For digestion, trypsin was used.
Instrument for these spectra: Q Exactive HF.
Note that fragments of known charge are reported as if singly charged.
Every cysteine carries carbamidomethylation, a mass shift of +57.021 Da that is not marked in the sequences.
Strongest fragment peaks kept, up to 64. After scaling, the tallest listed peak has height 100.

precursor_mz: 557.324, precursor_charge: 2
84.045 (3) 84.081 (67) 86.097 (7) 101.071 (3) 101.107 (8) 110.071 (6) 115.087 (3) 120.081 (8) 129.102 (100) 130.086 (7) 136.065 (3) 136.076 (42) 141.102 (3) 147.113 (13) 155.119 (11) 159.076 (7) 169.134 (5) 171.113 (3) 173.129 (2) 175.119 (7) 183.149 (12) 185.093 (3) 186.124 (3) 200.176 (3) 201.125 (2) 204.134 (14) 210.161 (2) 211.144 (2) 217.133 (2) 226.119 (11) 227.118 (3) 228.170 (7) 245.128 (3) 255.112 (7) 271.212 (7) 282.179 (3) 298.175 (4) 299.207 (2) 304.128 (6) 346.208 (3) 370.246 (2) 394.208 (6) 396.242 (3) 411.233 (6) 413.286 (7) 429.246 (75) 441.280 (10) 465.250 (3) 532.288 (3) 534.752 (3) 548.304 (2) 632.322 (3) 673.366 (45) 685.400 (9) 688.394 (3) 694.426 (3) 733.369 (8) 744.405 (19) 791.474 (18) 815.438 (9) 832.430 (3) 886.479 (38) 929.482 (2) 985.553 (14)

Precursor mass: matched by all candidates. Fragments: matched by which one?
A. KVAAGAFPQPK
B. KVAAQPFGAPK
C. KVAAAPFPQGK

Chosen: C (KVAAAPFPQGK).

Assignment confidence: 99%
Assignments: {"147.113": "y1", "204.134": "y2", "429.246": "y4", "673.366": "y6", "744.405": "y7", "815.438": "y8", "886.479": "y9", "985.553": "y10", "228.170": "b2", "299.207": "b3", "370.246": "b4", "441.280": "b5", "685.400": "b7", "129.102": "y1-H2O", "130.086": "y1-NH3", "186.124": "y2-H2O", "411.233": "y4-H2O", "210.161": "b2-H2O", "211.144": "b2-NH3", "282.179": "b3-NH3", "101.107": "a1", "200.176": "a2", "271.212": "a3", "413.286": "a5", "171.113": "int(VA)", "217.133": "int(PF-CO)", "226.119": "int(PQ)", "245.128": "int(PF)", "84.045": "imm Q-NH3", "84.081": "imm K-NH3", "101.071": "imm Q", "120.081": "imm F"}